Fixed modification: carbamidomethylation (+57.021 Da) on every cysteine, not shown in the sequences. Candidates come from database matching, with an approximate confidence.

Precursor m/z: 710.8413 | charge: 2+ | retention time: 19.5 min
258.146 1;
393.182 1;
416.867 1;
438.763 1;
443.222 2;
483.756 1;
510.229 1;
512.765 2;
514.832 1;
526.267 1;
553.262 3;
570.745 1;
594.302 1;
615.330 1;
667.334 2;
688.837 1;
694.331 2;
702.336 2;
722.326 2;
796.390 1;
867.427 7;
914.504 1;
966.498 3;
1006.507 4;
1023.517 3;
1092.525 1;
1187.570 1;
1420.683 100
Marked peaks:
258.146 → y2-NH3
483.756 → y8++
553.262 → y4
667.334 → y11++
694.331 → b7-H2O
702.336 → parent-NH3++
796.390 → y6
867.427 → y7
966.498 → y8
1006.507 → y9-NH3
1023.517 → y9
1420.683 → parent
Call: SFYGVASRDYQK (99%)
Molecular formula: C64H93N17O20; Theoretical neutral mass: 1419.6783 Da; Intensity explained: 86%; Source protein: TonB-dependent receptor (CCNA_00028, A0A0H3C5S7); Organism: Caulobacter vibrioides; Order not fixed by the main ion series: F2-Y3, S7-R8, D9-K12

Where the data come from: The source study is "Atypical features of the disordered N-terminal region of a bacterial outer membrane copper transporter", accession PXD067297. Species sampled: Caulobacter vibrioides NA1000. Sample details: strain: NA1000; medium: PYE. Protease used: trypsin. Which instrument? timsTOF Pro.